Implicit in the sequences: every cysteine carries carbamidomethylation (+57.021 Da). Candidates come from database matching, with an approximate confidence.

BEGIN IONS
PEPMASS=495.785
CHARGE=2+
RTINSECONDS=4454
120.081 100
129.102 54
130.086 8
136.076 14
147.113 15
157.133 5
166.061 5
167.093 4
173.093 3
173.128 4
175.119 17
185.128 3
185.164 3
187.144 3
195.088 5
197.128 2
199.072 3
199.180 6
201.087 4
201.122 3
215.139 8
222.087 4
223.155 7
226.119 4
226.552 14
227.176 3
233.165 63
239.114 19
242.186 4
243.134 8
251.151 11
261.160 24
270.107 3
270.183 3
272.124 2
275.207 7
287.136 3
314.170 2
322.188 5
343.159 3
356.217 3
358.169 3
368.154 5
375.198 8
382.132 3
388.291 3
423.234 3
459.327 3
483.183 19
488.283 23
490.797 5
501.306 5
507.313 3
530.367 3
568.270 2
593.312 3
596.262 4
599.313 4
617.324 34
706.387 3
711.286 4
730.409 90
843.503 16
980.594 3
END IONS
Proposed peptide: FLLELAER 0.99
Mods: none
Formula: C46H75N11O13
Theoretical neutral mass: 989.5546 Da
Cleavages seen: 5 of 7
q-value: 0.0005
Neutral mass: 989.555 Da
Ions assigned:
120.081,imm. F
157.133,internal LA-CO
173.093,internal AE-CO
175.119,y1+
185.128,internal LA
199.180,internal LL-CO
201.087,internal AE
215.139,internal LE-CO
227.176,internal LL
233.165,a2+
243.134,internal LE
261.160,b2+
287.136,y2-NH3+
314.170,internal ELA
356.217,internal LLE
358.169,y3-NH3+
375.198,y3+
488.283,y4+
599.313,y5-H2O+
617.324,y5+
730.409,y6+

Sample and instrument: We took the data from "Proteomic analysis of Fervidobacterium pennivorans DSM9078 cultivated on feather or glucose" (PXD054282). The material is from Fervidobacterium pennivorans DSM 9078. Sample details: strain: DSM 9078; genome: CP003260. Digestion: trypsin. Acquired on Orbitrap Exploris 480.